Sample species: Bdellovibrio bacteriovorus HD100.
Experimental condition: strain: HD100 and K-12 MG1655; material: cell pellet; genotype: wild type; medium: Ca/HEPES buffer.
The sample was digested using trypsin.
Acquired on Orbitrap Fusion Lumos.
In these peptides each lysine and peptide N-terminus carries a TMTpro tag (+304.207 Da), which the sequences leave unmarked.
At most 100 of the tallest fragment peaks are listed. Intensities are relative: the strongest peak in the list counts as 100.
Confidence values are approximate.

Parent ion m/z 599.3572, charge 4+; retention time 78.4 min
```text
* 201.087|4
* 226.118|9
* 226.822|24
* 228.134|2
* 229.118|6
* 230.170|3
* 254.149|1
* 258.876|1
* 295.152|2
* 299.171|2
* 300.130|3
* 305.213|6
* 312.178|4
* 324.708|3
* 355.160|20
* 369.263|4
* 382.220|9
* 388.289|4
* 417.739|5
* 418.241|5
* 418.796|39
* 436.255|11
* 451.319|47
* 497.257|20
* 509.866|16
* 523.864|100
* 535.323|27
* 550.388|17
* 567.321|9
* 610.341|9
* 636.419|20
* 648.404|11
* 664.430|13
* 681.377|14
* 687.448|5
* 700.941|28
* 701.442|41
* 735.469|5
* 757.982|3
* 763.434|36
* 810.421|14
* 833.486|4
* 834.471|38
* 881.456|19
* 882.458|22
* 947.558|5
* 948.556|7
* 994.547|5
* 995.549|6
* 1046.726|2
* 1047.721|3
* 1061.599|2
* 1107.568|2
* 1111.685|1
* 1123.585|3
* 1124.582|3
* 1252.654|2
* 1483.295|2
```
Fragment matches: 523.86: b4²⁺, 701.44: b7²⁺+i, 418.80: b2²⁺, 700.94: b7²⁺, 497.26: y4, 636.42: b6²⁺, 355.16: int. PQE, 881.46: y8, 681.38: y6, 810.42: y7, 436.26: int. PLPQ, 610.34: y5, 305.21: whole tag, 995.55: y9+i, 994.55: y9, 312.18: y2, 369.26: b1²⁺, 1124.58: y10+i, 1123.59: y10, 295.15: y2-NH3, 1046.73: b4, 299.17: int. IGQ
Top hit: KVPLPQEIAEAIGQHR
Reliability: 0.99
Could also be: -
Theoretical neutral mass: 2393.4040 Da; Error: -1.8 ppm; Share of listed intensity explained: 51%; Cleavages seen: 11 of 15; Source protein: HD-GYP domain-containing protein (Bd1822, Q6MM25); Protein's organism: Bdellovibrio bacteriovorus